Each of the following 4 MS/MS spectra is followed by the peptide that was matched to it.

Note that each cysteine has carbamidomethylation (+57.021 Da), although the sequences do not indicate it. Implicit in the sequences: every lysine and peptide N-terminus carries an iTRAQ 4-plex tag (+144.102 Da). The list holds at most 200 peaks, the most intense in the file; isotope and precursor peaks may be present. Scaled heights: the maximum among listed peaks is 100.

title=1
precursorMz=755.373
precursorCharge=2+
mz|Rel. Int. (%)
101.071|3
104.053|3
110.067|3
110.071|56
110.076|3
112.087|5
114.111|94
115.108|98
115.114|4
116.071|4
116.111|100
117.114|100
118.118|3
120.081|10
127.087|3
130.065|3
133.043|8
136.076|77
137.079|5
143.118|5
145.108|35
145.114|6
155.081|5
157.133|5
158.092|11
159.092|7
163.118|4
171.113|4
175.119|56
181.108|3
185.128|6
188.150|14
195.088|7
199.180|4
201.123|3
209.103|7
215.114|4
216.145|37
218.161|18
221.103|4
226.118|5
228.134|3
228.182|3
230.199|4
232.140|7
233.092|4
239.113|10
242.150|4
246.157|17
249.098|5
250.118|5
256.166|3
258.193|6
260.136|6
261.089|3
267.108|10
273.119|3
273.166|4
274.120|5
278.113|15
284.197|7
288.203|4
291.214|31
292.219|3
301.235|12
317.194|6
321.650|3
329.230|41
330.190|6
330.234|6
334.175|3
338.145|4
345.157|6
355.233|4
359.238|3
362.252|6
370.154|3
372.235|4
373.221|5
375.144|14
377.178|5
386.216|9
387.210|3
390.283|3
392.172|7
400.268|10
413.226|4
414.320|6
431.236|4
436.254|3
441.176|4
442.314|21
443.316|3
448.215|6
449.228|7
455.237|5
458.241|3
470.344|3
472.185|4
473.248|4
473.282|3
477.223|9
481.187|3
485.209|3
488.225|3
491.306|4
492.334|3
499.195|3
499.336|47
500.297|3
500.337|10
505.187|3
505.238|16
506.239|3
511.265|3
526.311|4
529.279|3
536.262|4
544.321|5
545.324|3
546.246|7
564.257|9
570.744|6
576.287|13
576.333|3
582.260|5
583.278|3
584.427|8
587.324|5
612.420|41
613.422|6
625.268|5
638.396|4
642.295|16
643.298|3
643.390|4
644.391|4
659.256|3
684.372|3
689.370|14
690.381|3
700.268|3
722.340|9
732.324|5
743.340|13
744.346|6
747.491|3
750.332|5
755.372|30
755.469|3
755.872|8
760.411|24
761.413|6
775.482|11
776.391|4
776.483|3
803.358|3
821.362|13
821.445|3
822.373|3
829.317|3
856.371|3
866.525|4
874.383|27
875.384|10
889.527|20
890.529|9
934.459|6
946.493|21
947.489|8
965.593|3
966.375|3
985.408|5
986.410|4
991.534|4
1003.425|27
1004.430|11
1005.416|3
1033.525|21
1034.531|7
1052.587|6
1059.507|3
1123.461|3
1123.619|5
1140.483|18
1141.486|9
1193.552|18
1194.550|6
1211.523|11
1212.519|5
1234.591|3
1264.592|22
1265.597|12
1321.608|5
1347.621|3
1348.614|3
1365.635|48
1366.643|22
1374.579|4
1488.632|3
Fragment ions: imm(R-NH3) 112.087, tag reporter 114.111, tag reporter 115.108, tag reporter 115.114, tag reporter 116.111, tag reporter 117.114, tag reporter M+1 118.118, imm(C(cam)) 133.043, whole tag 145.108, y1-NH3 158.092, imm(W) 159.092, y1 175.119, y2-NH3 215.114, a1 218.161, y2 232.140, b1 246.157, internal-ALA 256.166, b2 317.194, internal-SWA 345.157, y3-NH3 375.144, y3 392.172, a3 449.228, internal-SWAL 458.241, b3 477.223, y4-NH3 488.225, internal-ACSW 505.187, a4 536.262, b4-H2O 546.246, b4 564.257, y5 576.287, y6 689.370, a5 722.340, b5-H2O 732.324, b5 750.332, p^2 755.372, p^2 M+1 755.872, y7 760.411, y7 M+1 761.413, b6-H2O 803.358, b6 821.362, b7 934.459, y8 946.493, y8 M+1 947.489, y9 1033.525, y9 M+1 1034.531, y10 1193.552, y10 M+1 1194.550, y11 1264.592, y11 M+1 1265.597
Putative peptide: TACSWALALCGR [0.99]

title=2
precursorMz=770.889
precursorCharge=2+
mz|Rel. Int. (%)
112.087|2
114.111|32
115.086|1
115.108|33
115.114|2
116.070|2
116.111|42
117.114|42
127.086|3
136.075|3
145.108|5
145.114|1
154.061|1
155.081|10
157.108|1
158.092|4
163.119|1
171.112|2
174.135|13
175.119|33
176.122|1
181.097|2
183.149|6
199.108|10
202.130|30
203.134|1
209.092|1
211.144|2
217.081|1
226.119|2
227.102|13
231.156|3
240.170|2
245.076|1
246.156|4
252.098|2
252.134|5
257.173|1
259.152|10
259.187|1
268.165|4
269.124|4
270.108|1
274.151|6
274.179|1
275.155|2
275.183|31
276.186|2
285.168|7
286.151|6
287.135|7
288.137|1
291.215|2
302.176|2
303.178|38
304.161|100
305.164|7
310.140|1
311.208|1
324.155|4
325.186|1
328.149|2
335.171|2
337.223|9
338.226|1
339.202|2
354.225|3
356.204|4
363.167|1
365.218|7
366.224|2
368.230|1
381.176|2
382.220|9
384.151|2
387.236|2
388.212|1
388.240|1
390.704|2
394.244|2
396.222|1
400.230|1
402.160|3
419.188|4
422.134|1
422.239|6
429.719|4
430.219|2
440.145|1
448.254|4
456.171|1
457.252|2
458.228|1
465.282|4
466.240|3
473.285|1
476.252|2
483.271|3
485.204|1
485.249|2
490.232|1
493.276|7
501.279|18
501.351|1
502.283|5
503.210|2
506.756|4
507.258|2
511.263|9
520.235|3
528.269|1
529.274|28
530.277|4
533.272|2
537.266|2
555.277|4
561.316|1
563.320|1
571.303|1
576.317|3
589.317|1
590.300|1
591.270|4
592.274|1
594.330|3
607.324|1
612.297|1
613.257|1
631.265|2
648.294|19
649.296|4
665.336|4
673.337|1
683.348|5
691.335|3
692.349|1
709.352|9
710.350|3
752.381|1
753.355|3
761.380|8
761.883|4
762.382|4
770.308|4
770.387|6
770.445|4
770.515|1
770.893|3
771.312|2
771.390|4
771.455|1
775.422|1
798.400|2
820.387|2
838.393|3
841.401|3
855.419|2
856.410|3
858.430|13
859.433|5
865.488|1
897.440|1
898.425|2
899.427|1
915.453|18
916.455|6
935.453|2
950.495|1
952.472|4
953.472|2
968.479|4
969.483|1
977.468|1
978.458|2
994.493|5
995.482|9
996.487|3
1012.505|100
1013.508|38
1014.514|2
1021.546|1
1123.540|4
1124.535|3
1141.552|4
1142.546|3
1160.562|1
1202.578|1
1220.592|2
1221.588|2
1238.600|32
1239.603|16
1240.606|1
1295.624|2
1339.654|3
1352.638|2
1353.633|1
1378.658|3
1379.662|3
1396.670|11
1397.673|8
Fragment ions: imm(R-NH3) 112.087, tag reporter 114.111, tag reporter 115.108, tag reporter 115.114, tag reporter 116.111, tag reporter 117.114, internal-PG-CO 127.086, whole tag 145.108, internal-PG 155.081, y1-H2O 157.108, y1-NH3 158.092, internal-LG 171.112, a1 174.135, y1 175.119, y1 M+1 176.122, internal-TP-H2O 181.097, internal-PL-CO 183.149, internal-TP 199.108, b1 202.130, b1 M+1 203.134, internal-PE-H2O 209.092, internal-PL 211.144, internal-TD 217.081, internal-PE 227.102, internal-DE 245.076, internal-PGP 252.134, internal-GPL 268.165, a2 275.183, a2 M+1 276.186, b2-H2O 285.168, y2-H2O 286.151, y2-NH3 287.135, y2-NH3 M+1 288.137, b2 303.178, y2 304.161, y2 M+1 305.164, internal-TPE-H2O 310.140, internal-PEP 324.155, internal-GPLG 325.186, internal-TPE 328.149, internal-PLGA 339.202, internal-PGPL 365.218, internal-PGPL M+1 366.224, internal-PEPG 381.176, b3-H2O 382.220, b3 400.230, y3-NH3 402.160, y3 419.188, internal-PGPLG 422.239, y8^2 429.719, y8^2 M+1 430.219, y9^2 458.228, internal-PGPLGA 493.276, a4 501.279, a4 M+1 502.283, y4-NH3 503.210, y10^2 506.756, y10^2 M+1 507.258, b4-H2O 511.263, y4 520.235, b4 529.274, b4 M+1 530.277, internal-PLGATD 555.277, y5 591.270, y5 M+1 592.274, y6-NH3 631.265, y6 648.294, y6 M+1 649.296, b6-H2O 665.336, b6 683.348, y7 761.380, y7 M+1 762.382, p^2 770.893, p^2 M+1 771.390, y8-NH3 841.401, y8 858.430, y8 M+1 859.433, y9-H2O 897.440, y9-NH3 898.425, y9-NH3 M+1 899.427, y9 915.453, y9 M+1 916.455, y10-H2O 994.493, y10-NH3 995.482, y10-NH3 M+1 996.487, y10 1012.505, y10 M+1 1013.508, y10 M+2 1014.514, b10 1021.546, y11-H2O 1123.540, y11-H2O M+1 1124.535, y11 1141.552, y11 M+1 1142.546, y12-H2O 1220.592, y12-H2O M+1 1221.588, y12 1238.600, y12 M+1 1239.603, y12 M+2 1240.606, y13 1339.654
Putative peptide: GTPEPGPLGATDER [0.99]

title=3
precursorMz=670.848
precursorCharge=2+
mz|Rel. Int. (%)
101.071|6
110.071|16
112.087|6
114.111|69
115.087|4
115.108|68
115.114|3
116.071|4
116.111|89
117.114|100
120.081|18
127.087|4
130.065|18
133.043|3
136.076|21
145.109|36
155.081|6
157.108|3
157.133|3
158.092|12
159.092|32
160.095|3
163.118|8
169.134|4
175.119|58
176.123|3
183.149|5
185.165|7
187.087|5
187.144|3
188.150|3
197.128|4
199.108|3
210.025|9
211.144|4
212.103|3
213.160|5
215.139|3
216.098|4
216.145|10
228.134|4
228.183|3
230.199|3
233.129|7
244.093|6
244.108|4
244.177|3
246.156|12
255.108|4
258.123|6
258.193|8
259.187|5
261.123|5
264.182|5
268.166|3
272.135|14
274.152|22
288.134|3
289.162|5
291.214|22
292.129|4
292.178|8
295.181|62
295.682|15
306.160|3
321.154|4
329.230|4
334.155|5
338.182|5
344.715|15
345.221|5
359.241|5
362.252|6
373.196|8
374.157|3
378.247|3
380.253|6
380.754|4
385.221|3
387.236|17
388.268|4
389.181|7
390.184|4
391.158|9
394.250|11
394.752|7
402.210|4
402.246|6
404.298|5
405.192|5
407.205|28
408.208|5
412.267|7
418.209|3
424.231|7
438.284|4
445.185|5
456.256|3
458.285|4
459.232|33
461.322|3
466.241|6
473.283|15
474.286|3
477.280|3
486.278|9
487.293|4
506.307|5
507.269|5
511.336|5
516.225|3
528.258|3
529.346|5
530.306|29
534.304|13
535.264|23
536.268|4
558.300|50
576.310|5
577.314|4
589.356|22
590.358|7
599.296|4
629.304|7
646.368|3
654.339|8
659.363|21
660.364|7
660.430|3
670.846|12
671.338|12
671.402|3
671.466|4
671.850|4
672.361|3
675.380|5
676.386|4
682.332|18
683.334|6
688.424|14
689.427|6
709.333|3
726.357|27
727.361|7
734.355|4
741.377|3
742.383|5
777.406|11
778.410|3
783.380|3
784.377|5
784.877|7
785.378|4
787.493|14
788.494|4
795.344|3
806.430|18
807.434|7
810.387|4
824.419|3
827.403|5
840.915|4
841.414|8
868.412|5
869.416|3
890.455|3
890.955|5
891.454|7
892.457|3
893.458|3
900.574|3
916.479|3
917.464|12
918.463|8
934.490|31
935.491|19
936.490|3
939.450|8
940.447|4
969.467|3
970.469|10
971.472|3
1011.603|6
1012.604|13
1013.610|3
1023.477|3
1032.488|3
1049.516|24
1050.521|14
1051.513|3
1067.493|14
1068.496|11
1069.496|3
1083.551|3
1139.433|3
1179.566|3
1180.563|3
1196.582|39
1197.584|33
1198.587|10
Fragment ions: imm(Q) 101.071, imm(R-NH3) 112.087, tag reporter 114.111, tag reporter 115.108, tag reporter 115.114, tag reporter 116.111, tag reporter 117.114, imm(F) 120.081, whole tag 145.109, y1-H2O 157.108, y1-NH3 158.092, imm(W) 159.092, imm(W) M+1 160.095, y1 175.119, y1 M+1 176.123, a1 264.182, y2-NH3 272.135, y2 289.162, b1 292.178, y3-NH3 385.221, y3 402.246, internal-FWA 405.192, b2 407.205, b2 M+1 408.208, y4-NH3 456.256, y7-NH3^2 459.232, y4 473.283, y4 M+1 474.286, a3 507.269, b3 535.264, b3 M+1 536.268, a4 654.339, y5 659.363, y5 M+1 660.364, p^2 670.846, b4 682.332, b4 M+1 683.334, y6 806.430, y6 M+1 807.434, b5 868.412, b5 M+1 869.416, y7-NH3 917.464, y7-NH3 M+1 918.463, y7 934.490, y7 M+1 935.491, y7 M+2 936.490, b6 939.450, b6 M+1 940.447, y8-NH3 1032.488, y8 1049.516, y8 M+1 1050.521
Putative peptide: FDQFWAINR [0.99]

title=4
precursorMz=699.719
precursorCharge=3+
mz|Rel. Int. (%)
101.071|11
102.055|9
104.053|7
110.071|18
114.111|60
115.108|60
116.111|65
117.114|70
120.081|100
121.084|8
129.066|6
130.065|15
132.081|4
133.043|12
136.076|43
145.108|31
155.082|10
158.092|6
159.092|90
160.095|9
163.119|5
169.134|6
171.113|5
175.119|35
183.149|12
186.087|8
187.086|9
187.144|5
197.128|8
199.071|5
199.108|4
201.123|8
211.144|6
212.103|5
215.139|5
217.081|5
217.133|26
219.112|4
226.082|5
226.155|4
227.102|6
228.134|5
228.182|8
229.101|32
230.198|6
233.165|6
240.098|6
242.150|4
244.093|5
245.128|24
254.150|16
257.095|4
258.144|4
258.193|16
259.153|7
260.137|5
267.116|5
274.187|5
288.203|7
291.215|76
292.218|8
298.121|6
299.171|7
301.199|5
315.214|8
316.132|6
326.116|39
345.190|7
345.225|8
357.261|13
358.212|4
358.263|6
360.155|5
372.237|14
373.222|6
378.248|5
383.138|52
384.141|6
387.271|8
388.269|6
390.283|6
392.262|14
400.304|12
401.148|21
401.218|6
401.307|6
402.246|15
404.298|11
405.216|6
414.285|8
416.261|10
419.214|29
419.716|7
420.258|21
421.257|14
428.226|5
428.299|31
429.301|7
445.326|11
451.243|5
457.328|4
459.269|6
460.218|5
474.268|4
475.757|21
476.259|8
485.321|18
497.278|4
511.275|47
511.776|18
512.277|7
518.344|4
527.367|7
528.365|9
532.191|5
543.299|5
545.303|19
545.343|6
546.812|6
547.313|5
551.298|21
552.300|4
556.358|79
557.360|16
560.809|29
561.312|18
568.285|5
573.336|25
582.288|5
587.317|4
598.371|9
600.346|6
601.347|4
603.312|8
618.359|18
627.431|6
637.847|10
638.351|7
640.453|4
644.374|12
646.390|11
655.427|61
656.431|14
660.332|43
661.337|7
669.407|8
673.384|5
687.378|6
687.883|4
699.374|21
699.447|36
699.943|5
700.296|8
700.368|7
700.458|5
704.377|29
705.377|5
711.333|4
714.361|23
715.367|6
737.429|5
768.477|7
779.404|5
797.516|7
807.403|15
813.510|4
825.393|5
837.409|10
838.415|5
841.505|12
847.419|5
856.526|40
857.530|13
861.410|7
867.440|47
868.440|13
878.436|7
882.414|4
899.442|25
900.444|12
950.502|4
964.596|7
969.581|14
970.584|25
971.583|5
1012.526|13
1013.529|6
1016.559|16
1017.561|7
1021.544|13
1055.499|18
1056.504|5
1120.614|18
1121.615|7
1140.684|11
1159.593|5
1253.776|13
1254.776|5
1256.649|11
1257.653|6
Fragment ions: imm(Q) 101.071, imm(E) 102.055, imm(M) 104.053, tag reporter 114.111, tag reporter 115.108, tag reporter 116.111, tag reporter 117.114, imm(F) 120.081, imm(F) M+1 121.084, imm(Y) 136.076, whole tag 145.108, imm(W) 159.092, imm(W) M+1 160.095, a1 230.198, b1 258.193, y1-NH3 274.187, y1 291.215, y1 M+1 292.218, internal-VAQ 299.171, b2 357.261, internal-PFL 358.212, b2 M+1 358.263, a3 400.304, a3 M+1 401.307, y2-H2O 402.246, y2 420.258, b3 428.299, b3 M+1 429.301, a4 528.365, y3 551.298, y3 M+1 552.300, b4 556.358, b4 M+1 557.360, a5 627.431, b5 655.427, b5 M+1 656.431, y4 714.361, y4 M+1 715.367, a6 813.510, y5-NH3 825.393, b6 841.505, y6-NH3 882.414, y6 899.442, y6 M+1 900.444, y7 1012.526, y7 M+1 1013.529, y8 1159.593, y9 1256.649, y9 M+1 1257.653
Putative peptide: IVAQVWPFLGQYMEK [0.99]

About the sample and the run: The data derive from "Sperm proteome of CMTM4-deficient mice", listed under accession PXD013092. The biological source of the sample is Mus musculus. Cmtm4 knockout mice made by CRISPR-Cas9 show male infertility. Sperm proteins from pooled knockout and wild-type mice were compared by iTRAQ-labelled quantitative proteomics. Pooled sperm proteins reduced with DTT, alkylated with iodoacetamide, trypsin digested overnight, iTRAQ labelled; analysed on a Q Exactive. Experimental condition: material: sperm; itraq mix: Cmtm4 knockout and wild type. The protease here was trypsin. Spectra from Q Exactive.